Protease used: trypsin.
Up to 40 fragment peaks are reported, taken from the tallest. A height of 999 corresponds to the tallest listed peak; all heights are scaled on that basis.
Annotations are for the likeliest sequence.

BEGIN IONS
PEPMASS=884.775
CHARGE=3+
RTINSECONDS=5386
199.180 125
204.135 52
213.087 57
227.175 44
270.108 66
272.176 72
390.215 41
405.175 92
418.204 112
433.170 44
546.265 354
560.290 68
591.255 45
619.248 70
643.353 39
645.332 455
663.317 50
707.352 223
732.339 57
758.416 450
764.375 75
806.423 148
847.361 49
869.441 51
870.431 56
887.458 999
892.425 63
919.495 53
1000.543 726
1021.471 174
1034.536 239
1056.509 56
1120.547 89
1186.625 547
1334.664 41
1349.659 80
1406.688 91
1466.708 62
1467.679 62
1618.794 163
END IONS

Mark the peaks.
| m/z | ion |
|---|---|
| 887.46 | y(7) |
| 1000.54 | y(8) |
| 1186.63 | y(9) |
| 645.33 | y(5) |
| 758.42 | y(6) |
| 546.27 | y(4) |
| 1034.54 | b(9) |
| 707.35 | b(6) |
| 1618.79 | y(13) |
| 806.42 | b(7) |
| 418.20 | y(3) |
| 1406.69 | y(11) |
| 619.25 | int. PDGYW |
| 560.29 | b(5) |
| 270.11 | int. PDG |
| 1466.71 | b(13) |
| 213.09 | int. DP |
| 732.34 | int. PDGYWI |
| 870.43 | y(7)-NH3 |
| 919.50 | b(8) |
| 869.44 | y(7)-H2O |
| 433.17 | int. PDGY |
| 643.35 | b(6)-CH4SO |

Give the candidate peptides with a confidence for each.
#1 M(ox)KNVAFVLDPDGYWIELVQNER (0.99)